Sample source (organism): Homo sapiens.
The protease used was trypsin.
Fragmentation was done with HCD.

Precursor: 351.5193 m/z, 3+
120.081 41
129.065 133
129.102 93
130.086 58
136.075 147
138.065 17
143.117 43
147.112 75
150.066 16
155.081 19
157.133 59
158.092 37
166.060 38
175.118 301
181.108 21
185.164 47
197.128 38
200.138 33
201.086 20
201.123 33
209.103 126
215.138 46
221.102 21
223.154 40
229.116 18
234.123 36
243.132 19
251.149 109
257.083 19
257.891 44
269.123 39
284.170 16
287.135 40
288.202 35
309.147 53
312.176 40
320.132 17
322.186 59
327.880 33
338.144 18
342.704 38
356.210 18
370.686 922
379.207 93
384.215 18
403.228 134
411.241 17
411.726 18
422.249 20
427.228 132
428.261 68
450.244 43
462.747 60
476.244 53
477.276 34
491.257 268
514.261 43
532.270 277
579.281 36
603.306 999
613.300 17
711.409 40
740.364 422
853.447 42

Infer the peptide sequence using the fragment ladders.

From precursor m/z 351.5193 and charge 3+, the neutral mass comes to 1051.536 Da.

y series (read from the C-terminus; start 19.018, water plus a proton):
y1 175.118: +156.100 = R
y3 403.228: +228.110 = a mass that would fit D + L/I, or E + V, or M + P
y4 532.270: +129.042 = perhaps E
y5 603.306: +71.036 = A
y6 740.364: +137.058 = H
y7 853.447: +113.083 = L/I
From the final y ion to the full peptide (MH+): 199.10 = a mass that would fit A + Q

b ladder, read from the N-terminal end, beginning with a proton (1.007):
b(n) 129.065: +128.058 = a mass that would fit Q, or A + G
b(n) 450.244: +321.179 = a stretch of undetermined residues

Across the two ladders, b 129.065 to the complement of y 853.447: 71.04 = A

Combined: (128.058 Da)ALHA(129.042 Da)(228.110 Da)R. These steps give only the mass of each gap. Read L as L or I.

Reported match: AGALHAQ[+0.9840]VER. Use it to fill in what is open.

AG weighs 128.059, for the gap of 128.058.
Q[+0.9840] weighs 129.043, for the gap of 129.042.
VE weighs 228.111, for the gap of 228.110.
The peptide's calculated mass is 1051.541 Da.

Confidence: near certain
Fragment matches: 175.118 -> y1, 403.228 -> y3, 532.270 -> y4, 603.306 -> y5, 740.364 -> y6, 370.686 -> y6^2, 853.447 -> y7, 427.228 -> y7^2, 462.747 -> y8^2, 491.257 -> y9^2, 129.065 -> b2, 450.244 -> b5, 158.092 -> y1-17, 287.135 -> y2-17, 514.261 -> y4-18, 422.249 -> a5, 181.108 -> int HA-28, 201.086 -> int AQ[+0.9840], 201.123 -> int Q[+0.9840]V-28, 209.103 -> int HA, 223.154 -> int LH-28, 229.116 -> int Q[+0.9840]V, 251.149 -> int LH, 322.186 -> int ALH, 338.144 -> int HAQ[+0.9840], 379.207 -> int GALH